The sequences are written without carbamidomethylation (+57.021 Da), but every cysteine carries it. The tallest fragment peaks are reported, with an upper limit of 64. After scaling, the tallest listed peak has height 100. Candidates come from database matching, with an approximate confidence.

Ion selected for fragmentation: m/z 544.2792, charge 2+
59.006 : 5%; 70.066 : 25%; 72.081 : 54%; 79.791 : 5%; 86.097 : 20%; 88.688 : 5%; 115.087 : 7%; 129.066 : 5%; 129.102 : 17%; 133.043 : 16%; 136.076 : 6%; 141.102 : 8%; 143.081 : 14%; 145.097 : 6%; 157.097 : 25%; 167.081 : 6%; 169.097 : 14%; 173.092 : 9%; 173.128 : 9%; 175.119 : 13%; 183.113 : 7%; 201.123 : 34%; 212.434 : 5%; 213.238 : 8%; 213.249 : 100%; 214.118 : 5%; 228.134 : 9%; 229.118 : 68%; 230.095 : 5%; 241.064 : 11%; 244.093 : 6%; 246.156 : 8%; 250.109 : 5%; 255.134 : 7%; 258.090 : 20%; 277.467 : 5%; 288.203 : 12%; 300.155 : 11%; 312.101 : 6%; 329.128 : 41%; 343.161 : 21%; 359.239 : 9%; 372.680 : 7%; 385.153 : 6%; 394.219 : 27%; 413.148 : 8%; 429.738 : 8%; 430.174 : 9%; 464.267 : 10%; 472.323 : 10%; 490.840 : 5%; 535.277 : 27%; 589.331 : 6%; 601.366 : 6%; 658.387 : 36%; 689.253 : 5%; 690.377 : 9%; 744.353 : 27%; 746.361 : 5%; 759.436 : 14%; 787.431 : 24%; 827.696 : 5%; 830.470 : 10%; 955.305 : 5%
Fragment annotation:
175.119 y1 +R
246.156 y2 +A
359.239 y3 +L
472.323 y4 +I
601.366 y5 +E
658.387 y6 +G
759.436 y7 +T
830.470 y8 +A
464.267 y9^2+ +P
258.090 b2 +CP
329.128 b3 +A
430.174 b4 +T
133.043 a1
230.095 a2
535.277 parent-18^2+
300.155 int(GEI)
70.066 imm. P
86.097 imm. L/I
Proposed sequence: CPATGEILAR
Confidence: 0.90
Alternatives: -
Modified residues: only the fixed ones
Chemical formula: C45H78N14O15S
Monoisotopic mass: 1086.5492 Da
Share of listed intensity explained: 31%
Cleavages seen: 9 of 9
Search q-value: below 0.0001
Measured neutral mass: 1086.544 Da
Residues whose order the peaks leave open: none

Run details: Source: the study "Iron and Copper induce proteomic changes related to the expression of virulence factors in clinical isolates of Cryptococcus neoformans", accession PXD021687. Sample organism: Cryptococcus neoformans VNI. The sample: strain: clinical isolate 2807 (VNI); material: cytoplasmic protein extract of yeast cells; medium: minimal medium. Cleaved with trypsin. Data acquired on Q Exactive HF.